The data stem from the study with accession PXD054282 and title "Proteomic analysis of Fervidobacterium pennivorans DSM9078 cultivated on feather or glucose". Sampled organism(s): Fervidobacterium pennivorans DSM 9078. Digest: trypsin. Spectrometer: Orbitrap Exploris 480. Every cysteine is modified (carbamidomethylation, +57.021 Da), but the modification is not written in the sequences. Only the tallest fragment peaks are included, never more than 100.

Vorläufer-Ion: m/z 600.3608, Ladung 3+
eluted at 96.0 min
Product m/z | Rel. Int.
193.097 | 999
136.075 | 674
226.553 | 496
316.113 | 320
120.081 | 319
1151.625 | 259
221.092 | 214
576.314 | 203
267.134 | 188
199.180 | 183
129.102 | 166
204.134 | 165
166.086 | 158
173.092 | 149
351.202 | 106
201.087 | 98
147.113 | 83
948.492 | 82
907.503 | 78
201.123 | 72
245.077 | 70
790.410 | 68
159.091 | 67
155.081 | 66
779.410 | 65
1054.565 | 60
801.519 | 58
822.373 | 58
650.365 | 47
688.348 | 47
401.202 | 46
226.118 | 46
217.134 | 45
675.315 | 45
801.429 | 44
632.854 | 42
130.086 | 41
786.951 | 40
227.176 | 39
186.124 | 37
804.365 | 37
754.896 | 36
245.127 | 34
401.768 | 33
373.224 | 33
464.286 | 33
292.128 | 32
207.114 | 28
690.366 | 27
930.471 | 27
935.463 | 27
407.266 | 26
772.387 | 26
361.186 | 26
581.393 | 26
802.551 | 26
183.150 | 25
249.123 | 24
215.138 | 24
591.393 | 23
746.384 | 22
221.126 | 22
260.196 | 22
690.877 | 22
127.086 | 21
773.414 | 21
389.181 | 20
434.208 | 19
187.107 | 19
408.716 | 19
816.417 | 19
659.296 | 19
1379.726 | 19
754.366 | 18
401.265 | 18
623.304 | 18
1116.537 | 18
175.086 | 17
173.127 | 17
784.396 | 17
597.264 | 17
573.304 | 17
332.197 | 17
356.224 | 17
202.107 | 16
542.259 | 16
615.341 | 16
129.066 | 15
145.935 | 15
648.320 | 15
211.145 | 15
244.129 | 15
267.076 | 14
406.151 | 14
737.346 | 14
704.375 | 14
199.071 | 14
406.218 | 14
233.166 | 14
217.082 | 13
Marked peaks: 147.113 = y1 +K, 260.196 = y2 +L, 407.266 = y3 +F, 204.134 = y3++, 591.393 = y5 +LA, 801.519 = y7 +PL, 401.265 = y7++, 786.951 = y14++, 227.176 = b2 +LI, 129.102 = y1-H2O, 130.086 = y1-NH3, 199.180 = a2, 120.081 = immonium F
Call: LIAENDKTIPLLAFLK
P(correct): 0.90
Chemical formula: C85H143N19O23
Calculated mass: 1798.0604 Da
Precursor mass error: +0.1 ppm
From protein: NADH:ubiquinone oxidoreductase 27 kD subunit (Ferpe_2012, H9UEW6)
Residues: 34-49
Species: Fervidobacterium pennivorans
Another precursor seems to contribute: GYAEDLPFKEWLFGK (3+), giving 221.092 = b2, 292.128 = b3, 351.202 = y3, 464.286 = y4, 650.365 = y5, 779.410 = y6, 907.503 = y7, 1054.565 = y8, 1151.625 = y9, 1379.726 = y11